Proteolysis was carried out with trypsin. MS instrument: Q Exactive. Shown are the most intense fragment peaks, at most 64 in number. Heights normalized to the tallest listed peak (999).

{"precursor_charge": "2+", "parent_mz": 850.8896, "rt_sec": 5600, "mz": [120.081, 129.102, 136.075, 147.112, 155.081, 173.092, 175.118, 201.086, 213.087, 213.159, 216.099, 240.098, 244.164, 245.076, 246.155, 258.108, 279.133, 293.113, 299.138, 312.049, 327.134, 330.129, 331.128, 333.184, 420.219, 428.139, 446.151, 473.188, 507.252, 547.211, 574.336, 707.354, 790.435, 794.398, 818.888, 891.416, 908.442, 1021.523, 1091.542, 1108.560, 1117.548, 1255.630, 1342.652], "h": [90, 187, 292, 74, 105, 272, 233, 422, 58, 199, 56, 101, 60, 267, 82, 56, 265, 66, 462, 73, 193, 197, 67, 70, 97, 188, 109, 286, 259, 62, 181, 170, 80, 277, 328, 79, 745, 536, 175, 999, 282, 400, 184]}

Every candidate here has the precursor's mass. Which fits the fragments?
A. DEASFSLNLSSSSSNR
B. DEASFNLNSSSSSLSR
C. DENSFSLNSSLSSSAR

C - DENSFSLNSSLSSSAR.

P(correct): 0.99
Peak annotations: 120.08 is immonium F, 175.12 is y1, 245.08 is b2, 246.16 is y2, 331.13 is a3, 333.18 is y3, 420.22 is y4, 428.14 is b4-H2O, 446.15 is b4, 507.25 is y5, 794.40 is y8, 891.42 is y9-NH3, 908.44 is y9, 1021.52 is y10, 1108.56 is y11, 1255.63 is y12, 1342.65 is y13